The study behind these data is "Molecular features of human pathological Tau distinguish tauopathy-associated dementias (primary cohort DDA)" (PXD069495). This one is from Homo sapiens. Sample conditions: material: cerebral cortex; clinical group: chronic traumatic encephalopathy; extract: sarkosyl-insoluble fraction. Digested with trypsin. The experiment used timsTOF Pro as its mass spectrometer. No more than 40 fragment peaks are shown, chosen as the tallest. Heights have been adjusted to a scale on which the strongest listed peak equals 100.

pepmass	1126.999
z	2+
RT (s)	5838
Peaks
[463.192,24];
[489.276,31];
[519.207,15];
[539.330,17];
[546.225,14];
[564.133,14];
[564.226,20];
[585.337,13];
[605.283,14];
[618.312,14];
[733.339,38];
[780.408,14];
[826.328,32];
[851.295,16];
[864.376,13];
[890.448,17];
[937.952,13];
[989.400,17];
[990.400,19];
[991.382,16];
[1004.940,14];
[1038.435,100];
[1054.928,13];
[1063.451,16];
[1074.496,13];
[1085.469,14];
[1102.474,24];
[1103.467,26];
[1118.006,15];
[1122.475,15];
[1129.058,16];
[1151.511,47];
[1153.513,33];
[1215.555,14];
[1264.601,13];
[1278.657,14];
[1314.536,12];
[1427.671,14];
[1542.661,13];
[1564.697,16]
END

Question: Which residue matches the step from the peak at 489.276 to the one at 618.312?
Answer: A gap of 129.036 fits glutamate (E), residue mass 129.043.

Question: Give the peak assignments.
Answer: [(489.28, "y(4)"), (546.23, "b(5)-18"), (564.23, "b(5)"), (618.31, "y(5)"), (733.34, "y(6)"), (826.33, "b(7)"), (864.38, "y(7)"), (989.40, "b(8)"), (990.40, "b(8) iso1"), (1038.44, "y(8)"), (1102.47, "b(9)"), (1118.01, "precursor-18(2+)"), (1151.51, "y(9)"), (1215.56, "b(10)"), (1264.60, "y(10)"), (1427.67, "y(11)")]

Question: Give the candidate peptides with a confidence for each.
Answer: EDFATFDYILC[+71.0371]MDESNLR 99%